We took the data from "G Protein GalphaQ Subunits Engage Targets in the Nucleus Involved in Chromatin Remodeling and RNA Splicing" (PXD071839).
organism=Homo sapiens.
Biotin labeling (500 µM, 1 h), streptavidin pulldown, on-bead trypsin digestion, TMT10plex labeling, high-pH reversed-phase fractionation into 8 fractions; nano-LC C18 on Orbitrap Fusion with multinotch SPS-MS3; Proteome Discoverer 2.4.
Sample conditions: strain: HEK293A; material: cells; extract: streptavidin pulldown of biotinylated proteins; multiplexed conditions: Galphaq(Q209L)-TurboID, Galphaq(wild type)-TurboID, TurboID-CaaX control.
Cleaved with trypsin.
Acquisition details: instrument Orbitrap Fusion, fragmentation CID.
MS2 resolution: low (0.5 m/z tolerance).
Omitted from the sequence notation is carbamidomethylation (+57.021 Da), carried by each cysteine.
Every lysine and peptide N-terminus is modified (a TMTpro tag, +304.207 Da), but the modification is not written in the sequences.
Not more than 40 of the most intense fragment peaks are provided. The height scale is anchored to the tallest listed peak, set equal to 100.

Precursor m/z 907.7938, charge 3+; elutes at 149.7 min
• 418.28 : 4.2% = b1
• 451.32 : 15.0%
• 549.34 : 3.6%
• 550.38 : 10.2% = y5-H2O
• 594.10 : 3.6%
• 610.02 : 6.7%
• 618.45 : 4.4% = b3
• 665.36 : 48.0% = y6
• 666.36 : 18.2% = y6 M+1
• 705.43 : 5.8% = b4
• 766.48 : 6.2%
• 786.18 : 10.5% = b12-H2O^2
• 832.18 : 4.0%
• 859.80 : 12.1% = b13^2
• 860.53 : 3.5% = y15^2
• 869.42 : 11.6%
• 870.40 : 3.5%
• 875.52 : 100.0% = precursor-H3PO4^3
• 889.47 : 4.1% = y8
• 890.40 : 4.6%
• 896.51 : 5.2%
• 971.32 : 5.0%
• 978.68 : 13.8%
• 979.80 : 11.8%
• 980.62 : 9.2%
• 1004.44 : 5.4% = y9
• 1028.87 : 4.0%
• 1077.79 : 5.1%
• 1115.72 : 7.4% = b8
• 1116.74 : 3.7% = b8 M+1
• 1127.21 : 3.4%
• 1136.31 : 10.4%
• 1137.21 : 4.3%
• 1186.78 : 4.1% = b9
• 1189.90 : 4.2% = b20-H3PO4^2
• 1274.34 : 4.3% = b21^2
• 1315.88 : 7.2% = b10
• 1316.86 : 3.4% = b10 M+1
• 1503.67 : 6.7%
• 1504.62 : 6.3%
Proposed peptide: LSLSPISLAESWEDGS[+79.9663]PPPQAR
Est. probability: 95%
Not ruled out: n/a
Molecular formula: C111[13C]7H187N28[15N]2O41P
Precursor error: +7.8 ppm
Bond coverage: 11 of 21
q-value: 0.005
Protein: Uncharacterized protein C1orf226 (C1orf226, A1L170)
Residues whose order the peaks leave open: S2-L3, P5-S7, S11-E13, G15-S16, P17-A21